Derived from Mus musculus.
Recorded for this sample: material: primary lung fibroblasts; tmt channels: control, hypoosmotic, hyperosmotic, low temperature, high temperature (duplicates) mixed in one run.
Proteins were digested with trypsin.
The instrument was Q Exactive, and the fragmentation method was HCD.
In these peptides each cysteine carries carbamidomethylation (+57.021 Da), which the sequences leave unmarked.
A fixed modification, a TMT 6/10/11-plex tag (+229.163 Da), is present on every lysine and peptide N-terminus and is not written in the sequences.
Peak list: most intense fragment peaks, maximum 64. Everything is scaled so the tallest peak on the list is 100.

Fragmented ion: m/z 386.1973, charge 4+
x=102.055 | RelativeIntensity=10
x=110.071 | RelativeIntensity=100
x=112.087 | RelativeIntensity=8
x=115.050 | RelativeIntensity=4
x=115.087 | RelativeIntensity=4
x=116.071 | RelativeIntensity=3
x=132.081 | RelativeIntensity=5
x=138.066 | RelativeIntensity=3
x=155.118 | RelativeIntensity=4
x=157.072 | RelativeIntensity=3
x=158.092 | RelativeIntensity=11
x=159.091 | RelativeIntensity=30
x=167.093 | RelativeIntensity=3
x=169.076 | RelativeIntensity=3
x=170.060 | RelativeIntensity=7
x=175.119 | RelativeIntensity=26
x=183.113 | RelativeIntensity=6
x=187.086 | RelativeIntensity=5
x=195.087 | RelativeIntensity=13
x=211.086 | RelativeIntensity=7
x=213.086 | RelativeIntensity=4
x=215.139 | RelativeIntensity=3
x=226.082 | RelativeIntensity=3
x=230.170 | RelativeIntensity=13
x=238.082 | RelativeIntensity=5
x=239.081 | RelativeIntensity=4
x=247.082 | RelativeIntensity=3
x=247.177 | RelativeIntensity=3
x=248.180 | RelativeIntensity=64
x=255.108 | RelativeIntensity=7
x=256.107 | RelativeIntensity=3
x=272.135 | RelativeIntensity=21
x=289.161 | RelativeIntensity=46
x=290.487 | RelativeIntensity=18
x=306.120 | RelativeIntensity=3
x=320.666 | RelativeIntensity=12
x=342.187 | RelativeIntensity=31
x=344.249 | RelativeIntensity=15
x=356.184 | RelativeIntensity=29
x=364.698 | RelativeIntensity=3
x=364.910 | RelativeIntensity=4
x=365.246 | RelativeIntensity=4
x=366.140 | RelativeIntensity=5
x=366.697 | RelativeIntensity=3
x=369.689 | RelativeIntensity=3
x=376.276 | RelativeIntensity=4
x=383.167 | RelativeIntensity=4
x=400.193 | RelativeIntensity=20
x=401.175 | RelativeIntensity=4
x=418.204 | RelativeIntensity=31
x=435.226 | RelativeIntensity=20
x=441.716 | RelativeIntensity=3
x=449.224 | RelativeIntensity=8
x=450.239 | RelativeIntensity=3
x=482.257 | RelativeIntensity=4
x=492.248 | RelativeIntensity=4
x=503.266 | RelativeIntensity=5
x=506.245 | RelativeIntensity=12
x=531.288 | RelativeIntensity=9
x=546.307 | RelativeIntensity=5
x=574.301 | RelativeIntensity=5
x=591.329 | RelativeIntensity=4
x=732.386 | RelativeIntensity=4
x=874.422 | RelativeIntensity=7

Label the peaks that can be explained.
y1+: 175.119
y2+: 289.161
y3+: 418.204
y4+: 531.288
b4++: 320.666
b5++: 356.184
b6++: 449.224
b7++: 506.245
y1-NH3+: 158.092
y2-NH3+: 272.135
y3-H2O+: 400.193
y3-NH3+: 401.175
imm(E): 102.055
imm(H): 110.071
imm(R-NH3): 112.087
imm(W): 159.091
cleaved tag: 230.170

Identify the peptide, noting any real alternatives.
HGESAWNLENR (high, 99%)

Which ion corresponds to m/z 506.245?
The signal at m/z 506.245 corresponds to b7++, namely the first 7 residues (HGESAWN), charge 2+.